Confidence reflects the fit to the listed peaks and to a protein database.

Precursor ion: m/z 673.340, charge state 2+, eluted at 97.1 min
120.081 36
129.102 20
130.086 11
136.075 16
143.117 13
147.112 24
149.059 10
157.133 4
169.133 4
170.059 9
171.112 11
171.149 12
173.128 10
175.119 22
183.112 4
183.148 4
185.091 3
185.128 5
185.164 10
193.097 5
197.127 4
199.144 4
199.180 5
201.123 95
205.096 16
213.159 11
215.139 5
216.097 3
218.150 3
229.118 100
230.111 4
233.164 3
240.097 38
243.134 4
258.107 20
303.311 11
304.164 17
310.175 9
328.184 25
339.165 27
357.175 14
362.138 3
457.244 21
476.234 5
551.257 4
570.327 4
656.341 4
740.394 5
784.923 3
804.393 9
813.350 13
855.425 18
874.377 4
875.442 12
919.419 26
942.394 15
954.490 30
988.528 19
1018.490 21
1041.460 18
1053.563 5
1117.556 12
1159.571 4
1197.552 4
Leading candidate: DLVVDM[Oxidation]SIFYK
P(correct): 99%
Modifications: oxidation on M6 | Chemical formula: C62H96N12O19S | Calculated mass: 1344.6635 Da | Share of listed intensity explained: 58% | Bonds covered: 8 of 10 | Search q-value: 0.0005 | Neutral mass: 1344.665 Da
Marked peaks:
- 147.112: y1
- 310.175: y2
- 457.244: y3
- 570.327: y4
- 804.393: y6
- 919.419: y7
- 1018.490: y8
- 1117.556: y9
- 229.118: b2
- 328.184: b3
- 129.102: y1-H2O
- 130.086: y1-NH3
- 740.394: y6-CH4SO
- 855.425: y7-CH4SO
- 954.490: y8-CH4SO
- 1053.563: y9-CH4SO
- 201.123: a2
- 171.149: internal VV-CO
- 185.164: internal LV-CO
- 199.144: internal VV
- 213.159: internal LV
- 362.138: internal VDM[Oxidation]
- 120.081: immonium F
- 136.075: immonium Y

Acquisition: Enzymatic digestion was performed using trypsin. Instrument used: Q Exactive HF.